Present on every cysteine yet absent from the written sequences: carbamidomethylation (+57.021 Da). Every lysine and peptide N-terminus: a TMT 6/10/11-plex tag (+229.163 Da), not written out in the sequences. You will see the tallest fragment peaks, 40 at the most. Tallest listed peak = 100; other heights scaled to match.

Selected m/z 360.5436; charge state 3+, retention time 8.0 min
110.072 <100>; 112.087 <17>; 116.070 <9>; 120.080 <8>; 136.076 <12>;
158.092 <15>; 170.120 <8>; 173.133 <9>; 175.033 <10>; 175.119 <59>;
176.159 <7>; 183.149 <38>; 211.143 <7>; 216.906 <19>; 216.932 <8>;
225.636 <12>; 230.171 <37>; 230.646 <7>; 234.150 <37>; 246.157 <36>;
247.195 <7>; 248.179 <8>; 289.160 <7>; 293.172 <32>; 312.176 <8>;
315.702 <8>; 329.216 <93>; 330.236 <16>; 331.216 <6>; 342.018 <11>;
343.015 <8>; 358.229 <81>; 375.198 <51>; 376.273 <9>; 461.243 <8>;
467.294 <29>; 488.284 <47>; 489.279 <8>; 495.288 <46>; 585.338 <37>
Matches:
#1 QHPIEAR	confident
Modifications: only the fixed ones
Elemental formula: C44[13C]4H79N14[15N]O13
Theoretical neutral mass: 1078.6086 Da
Error: +0.3 ppm
Share of listed intensity explained: 66%
Backbone bonds with an ion: 6 of 6
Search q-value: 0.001
Observed mass: 1078.609 Da
Order not fixed by the main ion series: none
Peak annotations: [(175.119, "y1"), (246.157, "y2"), (375.198, "y3"), (488.284, "y4"), (585.338, "y5"), (293.172, "y5^2+"), (358.229, "b1"), (495.288, "b2"), (158.092, "y1-NH3"), (330.236, "a1"), (467.294, "a2"), (183.149, "internal PI-CO"), (211.143, "internal PI"), (110.072, "imm. H"), (112.087, "imm. R-NH3"), (230.171, "intact tag")]

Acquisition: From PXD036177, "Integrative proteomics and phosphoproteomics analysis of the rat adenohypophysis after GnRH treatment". The sample was sourced from Rattus norvegicus. The sample: material: adenohypophysis; multiplexed conditions: negative control and GnRH (gonadorelin) treated. Proteolysis: trypsin. Instrument: Q Exactive HF (fragmentation by HCD).